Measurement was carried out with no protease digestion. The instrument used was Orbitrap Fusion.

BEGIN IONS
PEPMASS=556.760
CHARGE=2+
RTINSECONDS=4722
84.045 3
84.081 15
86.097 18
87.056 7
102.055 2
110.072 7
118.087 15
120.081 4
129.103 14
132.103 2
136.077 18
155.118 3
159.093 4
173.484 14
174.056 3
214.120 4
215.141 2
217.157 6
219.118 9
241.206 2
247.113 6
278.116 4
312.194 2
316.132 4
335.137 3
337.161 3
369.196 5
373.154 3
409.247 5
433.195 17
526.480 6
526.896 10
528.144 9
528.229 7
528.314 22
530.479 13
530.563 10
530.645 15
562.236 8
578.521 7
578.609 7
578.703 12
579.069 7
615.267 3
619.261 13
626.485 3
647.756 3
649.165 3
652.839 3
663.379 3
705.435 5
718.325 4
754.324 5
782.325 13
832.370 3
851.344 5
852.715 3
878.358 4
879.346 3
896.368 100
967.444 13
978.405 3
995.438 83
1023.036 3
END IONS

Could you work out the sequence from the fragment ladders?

A precursor at m/z 556.760 with charge 2+ means a neutral mass of 1111.505 Da.

b ions in order from the N-terminus, measured from a proton (1.007):
b2 247.113: +246.106 = a mass that would fit M(+15.99) + V
b3 433.195: +186.082 = W
b4 562.236: +129.041 = E
b5 619.261: +57.025 = G
b6 782.325: +163.064 = Y
b7 896.368: +114.043 = N
b8 995.438: +99.070 = V
MH+ less water exceeds the last b ion by 99.06, corresponding to V

That gives <246.106>WEGYNVV; these steps do not settle the rest.

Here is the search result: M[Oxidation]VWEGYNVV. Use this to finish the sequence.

Gap 246.106 -> M[Oxidation]V (246.104)
Its calculated mass is 1111.501 Da, and the precursor gives 1111.505.

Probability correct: 99%
Assignments: y1 118.087 | y2 217.157 | b2 247.113 | b3 433.195 | b4 562.236 | b5 619.261 | b6 782.325 | b7 896.368 | b8 995.438 | b3-64 369.196 | b6-64 718.325 | b7-64 832.370 | b7-18 878.358 | b7-17 879.346 | b8-17 978.405 | a2 219.118 | a6 754.324 | a8 967.444 | NV internal 214.120 | YN internal 278.116 | WE internal 316.132 | GYN internal 335.137 | WEG internal 373.154 | E-18 immonium 84.045 | N immonium 87.056 | E immonium 102.055 | Y immonium 136.077 | W immonium 159.093